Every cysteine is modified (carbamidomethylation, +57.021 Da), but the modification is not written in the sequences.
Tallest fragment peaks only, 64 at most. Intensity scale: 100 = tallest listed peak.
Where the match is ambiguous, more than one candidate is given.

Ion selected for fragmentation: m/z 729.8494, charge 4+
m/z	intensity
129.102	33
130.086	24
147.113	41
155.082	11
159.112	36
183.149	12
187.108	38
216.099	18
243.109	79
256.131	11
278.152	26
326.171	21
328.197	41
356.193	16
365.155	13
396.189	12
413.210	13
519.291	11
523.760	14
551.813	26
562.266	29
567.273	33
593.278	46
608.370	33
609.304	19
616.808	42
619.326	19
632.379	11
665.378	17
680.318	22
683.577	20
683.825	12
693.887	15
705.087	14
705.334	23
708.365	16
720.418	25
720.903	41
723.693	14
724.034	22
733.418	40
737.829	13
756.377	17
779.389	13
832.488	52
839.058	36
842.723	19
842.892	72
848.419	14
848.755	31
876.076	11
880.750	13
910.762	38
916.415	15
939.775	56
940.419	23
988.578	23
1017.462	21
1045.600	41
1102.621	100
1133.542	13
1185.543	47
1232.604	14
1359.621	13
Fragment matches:
- y1, 147.11
- y2, 278.15
- y5, 619.33
- y6, 756.38
- y7, 916.42
- y8, 1017.46
- y10, 1185.54
- y10^2, 593.28
- y12, 1359.62
- y12^2, 680.32
- y13^2, 737.83
- y15^2, 842.89
- y15^3, 562.27
- y19^3, 723.69
- y22^3, 839.06
- y24^3, 910.76
- y25^3, 939.78
- y25^4, 705.09
- b2, 187.11
- b10, 1133.54
- b10^2, 567.27
- b11, 1232.60
- b11^2, 616.81
- b14^2, 779.39
- b23^3, 842.72
- y1-H2O, 129.10
- y1-NH3, 130.09
- b3-H2O, 256.13
- a2, 159.11
- int(SQ), 216.10
- int(PLD), 326.17
- y25^4 M+1, 705.33
- y19^3 M+1, 724.03
Best hit: VSSQCADTRKVPLDSSPATCHNNIMK (0.99)
Chemical formula: C118H198N38O42S3
Precursor error: -0.1 ppm
Matched intensity: 53%
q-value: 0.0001
Source protein: von Willebrand factor (VWF, P04275)
Location: 1027-1052
Species: Homo sapiens
Precursor neutral mass: 2915.368 Da

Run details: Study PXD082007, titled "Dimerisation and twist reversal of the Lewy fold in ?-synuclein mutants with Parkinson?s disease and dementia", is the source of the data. The biological material was derived from Homo sapiens. Sample conditions: material: brain; extract: sarkosyl-insoluble fraction; method: label-free LC-MS/MS, Q Exactive Plus. The enzyme used for digestion was trypsin. MS2 fragmentation method: HCD.